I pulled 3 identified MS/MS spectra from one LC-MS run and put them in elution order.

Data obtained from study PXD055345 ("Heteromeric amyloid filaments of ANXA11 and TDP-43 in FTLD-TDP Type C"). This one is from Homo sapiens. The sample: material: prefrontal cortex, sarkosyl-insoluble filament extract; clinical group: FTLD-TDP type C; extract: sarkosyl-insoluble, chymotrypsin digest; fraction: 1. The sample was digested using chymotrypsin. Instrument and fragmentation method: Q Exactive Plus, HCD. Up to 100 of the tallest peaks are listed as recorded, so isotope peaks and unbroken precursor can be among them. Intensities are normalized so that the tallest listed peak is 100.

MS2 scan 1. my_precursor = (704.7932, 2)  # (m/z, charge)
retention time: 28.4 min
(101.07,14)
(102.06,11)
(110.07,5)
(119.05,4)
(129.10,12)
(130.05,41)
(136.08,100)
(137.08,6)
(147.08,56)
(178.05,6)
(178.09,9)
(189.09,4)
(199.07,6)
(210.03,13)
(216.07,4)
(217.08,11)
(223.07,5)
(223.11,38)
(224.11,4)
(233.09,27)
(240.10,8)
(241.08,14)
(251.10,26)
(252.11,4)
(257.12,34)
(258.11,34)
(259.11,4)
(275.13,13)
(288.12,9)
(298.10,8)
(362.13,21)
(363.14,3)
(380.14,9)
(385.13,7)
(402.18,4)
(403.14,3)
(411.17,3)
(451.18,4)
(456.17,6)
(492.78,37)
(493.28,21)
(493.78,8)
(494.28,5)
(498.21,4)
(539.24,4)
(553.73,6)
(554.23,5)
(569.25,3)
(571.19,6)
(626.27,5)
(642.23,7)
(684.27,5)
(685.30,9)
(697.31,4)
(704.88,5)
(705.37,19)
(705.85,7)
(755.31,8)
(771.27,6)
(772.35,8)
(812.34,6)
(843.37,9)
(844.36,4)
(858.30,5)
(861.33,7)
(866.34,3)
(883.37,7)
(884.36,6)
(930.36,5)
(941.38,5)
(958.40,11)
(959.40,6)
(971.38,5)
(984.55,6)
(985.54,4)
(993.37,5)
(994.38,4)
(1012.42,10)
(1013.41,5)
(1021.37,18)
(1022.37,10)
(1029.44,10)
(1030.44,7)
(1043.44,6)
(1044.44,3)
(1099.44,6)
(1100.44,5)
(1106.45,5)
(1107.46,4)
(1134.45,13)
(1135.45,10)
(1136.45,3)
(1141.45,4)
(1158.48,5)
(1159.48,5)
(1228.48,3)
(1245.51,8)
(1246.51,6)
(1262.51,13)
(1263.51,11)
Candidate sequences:
1. YSEADASHC(+57.02)IQQ	near certain
Mods: carbamidomethylation on C9 | Precursor error: -0.5 ppm | Cleavage: one end was not made by the enzyme
Peak annotations: 101.07 = Imm-Q; 102.06 = Imm-E; 110.07 = Imm-H; 130.05 = y1-NH3; 136.08 = Imm-Y; 137.08 = Imm-Y isotope; 147.08 = y1; 189.09 = internal SE-CO; 199.07 = internal SE-H2O; 217.08 = internal SE; 223.11 = a2; 224.11 = a2 isotope; 233.09 = b2-H2O; 251.10 = b2; 252.11 = b2 isotope; 257.12 = y2-H2O; 258.11 = y2-NH3; 259.11 = y2-NH3 isotope; 275.13 = y2; 288.12 = internal SEA; 362.13 = b3-H2O; 363.14 = b3-H2O isotope; 380.14 = b3; 385.13 = internal SHC(+57.02); 402.18 = internal C(+57.02)IQ; 403.14 = internal SEAD; 451.18 = b4; 498.21 = internal SHC(+57.02)I; 539.24 = internal HC(+57.02)IQ; 685.30 = y5; 755.31 = y6-NH3; 843.37 = y7; 861.33 = b8; 941.38 = y8-NH3; 958.40 = y8; 959.40 = y8 isotope; 993.37 = a9; 994.38 = a9 isotope; 1012.42 = y9-NH3; 1013.41 = y9-NH3 isotope; 1021.37 = b9; 1022.37 = b9 isotope; 1029.44 = y9; 1030.44 = y9 isotope; 1134.45 = b10; 1135.45 = b10 isotope; 1136.45 = b10 2nd isotope; 1141.45 = y10-NH3; 1158.48 = y10; 1159.48 = y10 isotope; 1228.48 = y11-NH3; 1245.51 = y11; 1262.51 = b11; 1263.51 = b11 isotope

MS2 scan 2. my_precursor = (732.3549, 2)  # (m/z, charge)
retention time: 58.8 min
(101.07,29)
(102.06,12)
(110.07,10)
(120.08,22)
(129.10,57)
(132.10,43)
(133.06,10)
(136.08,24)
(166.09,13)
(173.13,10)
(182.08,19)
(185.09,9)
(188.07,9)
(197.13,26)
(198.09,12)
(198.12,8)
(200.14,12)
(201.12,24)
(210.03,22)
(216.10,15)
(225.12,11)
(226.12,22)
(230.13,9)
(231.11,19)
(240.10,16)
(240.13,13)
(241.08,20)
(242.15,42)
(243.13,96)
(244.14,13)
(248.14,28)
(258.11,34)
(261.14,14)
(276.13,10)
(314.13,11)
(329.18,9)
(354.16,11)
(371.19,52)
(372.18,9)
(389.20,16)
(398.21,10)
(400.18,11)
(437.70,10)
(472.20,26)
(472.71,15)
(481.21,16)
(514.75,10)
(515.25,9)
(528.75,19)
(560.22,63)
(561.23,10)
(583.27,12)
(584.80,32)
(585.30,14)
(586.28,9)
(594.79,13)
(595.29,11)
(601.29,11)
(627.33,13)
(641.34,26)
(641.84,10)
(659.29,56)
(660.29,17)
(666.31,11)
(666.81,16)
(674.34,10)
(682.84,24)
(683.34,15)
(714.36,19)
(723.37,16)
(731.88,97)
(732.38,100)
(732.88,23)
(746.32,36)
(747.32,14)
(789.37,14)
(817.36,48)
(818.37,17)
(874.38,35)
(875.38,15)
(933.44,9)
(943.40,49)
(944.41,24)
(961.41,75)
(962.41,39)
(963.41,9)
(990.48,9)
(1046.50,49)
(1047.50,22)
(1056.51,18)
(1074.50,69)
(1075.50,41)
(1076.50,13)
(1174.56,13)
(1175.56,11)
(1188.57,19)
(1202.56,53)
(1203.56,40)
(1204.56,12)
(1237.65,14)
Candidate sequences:
1. RC(+57.02)QDVSAGSLQEL selected as M+1	near certain
Mods: carbamidomethylation on C2 | Protein match: Nuclear pore complex protein Nup205 (NUP205, Q92621) | Organism: Homo sapiens
Peak annotations: 101.07 = Imm-Q; 102.06 = Imm-E; 132.10 = y1; 173.13 = internal SL-CO; 198.09 = internal SAG-H2O; 201.12 = internal SL; 216.10 = internal SAG; 240.10 = internal QE-H2O; 242.15 = internal LQ; 243.13 = y2-H2O; 244.14 = y2-H2O isotope; 258.11 = internal QE; 261.14 = y2; 329.18 = internal SLQ; 371.19 = y3-H2O; 389.20 = y3; 400.18 = b7-H2O^2; 437.70 = b8^2; 472.20 = b9-H2O^2; 472.71 = b9-H2O^2 isotope; 481.21 = b9^2; 528.75 = b10-H2O^2; 560.22 = b4; 561.23 = b4 isotope; 659.29 = b5; 660.29 = b5 isotope; 666.31 = b12^2; 666.81 = b12^2 isotope; 746.32 = b6; 747.32 = b6 isotope; 789.37 = a7; 817.36 = b7; 818.37 = b7 isotope; 874.38 = b8; 875.38 = b8 isotope; 943.40 = b9-H2O; 944.41 = b9-H2O isotope; 961.41 = b9; 962.41 = b9 isotope; 963.41 = b9 2nd isotope; 1046.50 = a10; 1047.50 = a10 isotope; 1074.50 = b10; 1075.50 = b10 isotope; 1076.50 = b10 2nd isotope; 1174.56 = a11; 1175.56 = a11 isotope; 1202.56 = b11; 1203.56 = b11 isotope; 1204.56 = b11 2nd isotope

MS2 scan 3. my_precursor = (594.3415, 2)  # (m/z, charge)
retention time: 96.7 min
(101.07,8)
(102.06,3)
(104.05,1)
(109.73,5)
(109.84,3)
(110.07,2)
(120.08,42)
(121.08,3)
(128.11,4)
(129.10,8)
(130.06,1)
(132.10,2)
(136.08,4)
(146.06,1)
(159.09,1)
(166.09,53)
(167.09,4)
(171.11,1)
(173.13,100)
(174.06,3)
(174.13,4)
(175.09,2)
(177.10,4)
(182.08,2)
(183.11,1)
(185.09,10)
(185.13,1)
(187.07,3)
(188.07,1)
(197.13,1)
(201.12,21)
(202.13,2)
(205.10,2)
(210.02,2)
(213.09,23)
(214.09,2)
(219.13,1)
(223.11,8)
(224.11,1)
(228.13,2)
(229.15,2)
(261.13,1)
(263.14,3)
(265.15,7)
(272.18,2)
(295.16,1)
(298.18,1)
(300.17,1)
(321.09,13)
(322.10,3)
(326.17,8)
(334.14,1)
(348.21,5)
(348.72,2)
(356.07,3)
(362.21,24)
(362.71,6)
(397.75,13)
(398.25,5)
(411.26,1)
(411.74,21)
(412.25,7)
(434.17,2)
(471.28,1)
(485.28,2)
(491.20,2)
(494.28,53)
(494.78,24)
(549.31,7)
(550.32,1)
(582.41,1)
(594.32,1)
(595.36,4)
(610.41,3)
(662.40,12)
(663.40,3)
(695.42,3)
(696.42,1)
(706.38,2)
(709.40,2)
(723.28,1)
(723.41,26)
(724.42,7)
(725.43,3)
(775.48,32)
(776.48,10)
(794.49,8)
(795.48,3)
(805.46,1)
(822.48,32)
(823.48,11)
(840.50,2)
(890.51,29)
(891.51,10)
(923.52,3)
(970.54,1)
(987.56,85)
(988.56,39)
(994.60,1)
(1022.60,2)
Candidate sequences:
1. TVPDLLRGAVF	near certain
Mods: none | Precursor error: -2.2 ppm | Protein match: Serine--tRNA ligase, mitochondrial (SARS2, Q9NP81) | Organism: Homo sapiens | Cleavage: one end was not made by the enzyme
Peak annotations: 120.08 = Imm-F; 121.08 = Imm-F isotope; 166.09 = y1; 167.09 = y1 isotope; 171.11 = internal AV; 173.13 = a2; 174.13 = a2 isotope; 183.11 = b2-H2O; 185.09 = internal PD-CO; 197.13 = internal VP; 201.12 = b2; 202.13 = b2 isotope; 213.09 = internal PD; 214.09 = internal PD isotope; 228.13 = internal GAV; 265.15 = y2; 298.18 = b3; 326.17 = internal PDL; 398.25 = internal LRGA; 485.28 = y9-H2O^2; 494.28 = y9^2; 494.78 = y9^2 isotope; 549.31 = y5; 550.32 = y5 isotope; 595.36 = internal PDLLR; 662.40 = y6; 663.40 = y6 isotope; 775.48 = y7; 776.48 = y7 isotope; 890.51 = y8; 891.51 = y8 isotope; 923.52 = b9; 970.54 = y9-NH3; 987.56 = y9; 988.56 = y9 isotope; 994.60 = a10; 1022.60 = b10